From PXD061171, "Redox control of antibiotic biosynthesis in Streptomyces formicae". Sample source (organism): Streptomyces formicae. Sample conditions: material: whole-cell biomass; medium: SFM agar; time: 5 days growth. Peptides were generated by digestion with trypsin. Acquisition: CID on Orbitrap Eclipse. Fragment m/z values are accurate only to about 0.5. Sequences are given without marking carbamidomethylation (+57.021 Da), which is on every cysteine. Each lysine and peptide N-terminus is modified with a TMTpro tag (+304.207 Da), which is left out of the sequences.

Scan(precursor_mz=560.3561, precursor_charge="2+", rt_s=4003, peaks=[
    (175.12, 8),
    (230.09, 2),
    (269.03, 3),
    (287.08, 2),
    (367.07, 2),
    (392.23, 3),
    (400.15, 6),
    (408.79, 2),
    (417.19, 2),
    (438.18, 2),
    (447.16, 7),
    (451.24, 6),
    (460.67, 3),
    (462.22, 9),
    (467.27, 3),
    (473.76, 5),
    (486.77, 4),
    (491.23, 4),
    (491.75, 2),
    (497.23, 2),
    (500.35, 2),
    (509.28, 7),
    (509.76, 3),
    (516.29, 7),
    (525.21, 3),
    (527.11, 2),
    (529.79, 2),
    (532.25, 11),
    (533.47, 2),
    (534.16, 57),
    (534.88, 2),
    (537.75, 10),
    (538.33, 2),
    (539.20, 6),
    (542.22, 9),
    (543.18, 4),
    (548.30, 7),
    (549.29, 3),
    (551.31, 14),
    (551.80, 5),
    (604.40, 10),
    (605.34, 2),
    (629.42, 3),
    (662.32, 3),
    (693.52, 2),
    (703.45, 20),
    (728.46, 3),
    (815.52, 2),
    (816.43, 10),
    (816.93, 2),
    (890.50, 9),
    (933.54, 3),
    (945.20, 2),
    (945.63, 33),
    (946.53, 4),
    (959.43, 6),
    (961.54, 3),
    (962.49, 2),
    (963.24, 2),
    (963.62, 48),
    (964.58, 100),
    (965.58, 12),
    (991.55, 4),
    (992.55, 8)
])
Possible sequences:
  SVLVLER | secure
Elemental formula: C44[13C]7H91N11[15N]2O14; Error: -0.7 ppm; Intensity explained: 25%; Bond coverage: 6 of 6; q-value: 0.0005; Observed mass: 1118.698 Da
Peak labels: 175.12 (y1) | 287.08 (y2-17) | 392.23 (b1) | 400.15 (y3-17) | 417.19 (y3) | 491.23 (b2) | 516.29 (y4) | 551.31 (precursor-18(2+)) | 604.40 (b3) | 605.34 (b3 13C) | 629.42 (y5) | 703.45 (b4) | 728.46 (y6) | 816.43 (b5) | 945.63 (b6) | 946.53 (b6 13C)